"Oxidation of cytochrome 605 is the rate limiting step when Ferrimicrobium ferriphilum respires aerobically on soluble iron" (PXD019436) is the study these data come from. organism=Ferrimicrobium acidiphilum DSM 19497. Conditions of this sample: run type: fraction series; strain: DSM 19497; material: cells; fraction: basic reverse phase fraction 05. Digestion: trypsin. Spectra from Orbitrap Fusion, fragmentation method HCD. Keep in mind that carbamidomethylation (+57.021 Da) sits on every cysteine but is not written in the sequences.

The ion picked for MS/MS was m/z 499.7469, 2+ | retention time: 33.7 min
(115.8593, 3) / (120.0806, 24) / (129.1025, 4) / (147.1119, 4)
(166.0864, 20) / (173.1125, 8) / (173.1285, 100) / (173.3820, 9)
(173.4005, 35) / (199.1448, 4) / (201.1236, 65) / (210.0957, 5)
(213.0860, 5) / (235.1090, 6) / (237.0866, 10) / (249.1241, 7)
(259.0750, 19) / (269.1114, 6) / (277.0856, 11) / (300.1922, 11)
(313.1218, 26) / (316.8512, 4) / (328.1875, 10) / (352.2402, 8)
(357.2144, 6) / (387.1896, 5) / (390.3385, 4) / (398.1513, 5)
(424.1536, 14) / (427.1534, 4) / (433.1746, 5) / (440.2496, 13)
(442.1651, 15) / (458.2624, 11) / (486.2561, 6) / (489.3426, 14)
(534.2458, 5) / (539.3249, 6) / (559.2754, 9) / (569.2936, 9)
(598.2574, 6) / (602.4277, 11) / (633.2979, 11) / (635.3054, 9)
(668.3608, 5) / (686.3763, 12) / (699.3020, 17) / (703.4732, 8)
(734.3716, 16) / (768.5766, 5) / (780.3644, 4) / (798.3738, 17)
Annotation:
173.1285 → a2
201.1236 → b2
313.1218 → y2
120.0806 → imm F
166.0864 → y1
259.0750 → int. EM(ox)-18
798.3738 → y7
699.3020 → y6
734.3716 → y7-64
442.1651 → y3
424.1536 → y3-18
440.2496 → b5-18
686.3763 → b7
300.1922 → b3
277.0856 → int. EM(ox)
458.2624 → b5
635.3054 → y6-64
249.1241 → y2-64
357.2144 → int. VVTG
598.2574 → y5
539.3249 → b6-18
668.3608 → b7-18
387.1896 → int. TGVE
433.1746 → int. GVEM(ox)
780.3644 → y7-18
199.1448 → int. VV
Proposed sequence: TVVTGVEM(ox)F
How sure: almost certain
Lower-ranked matches: none in contention
PTMs: oxidation on M8; Mass error: +0.2 ppm; Share of listed intensity explained: 68%; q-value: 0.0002; Termini: one end was not made by the enzyme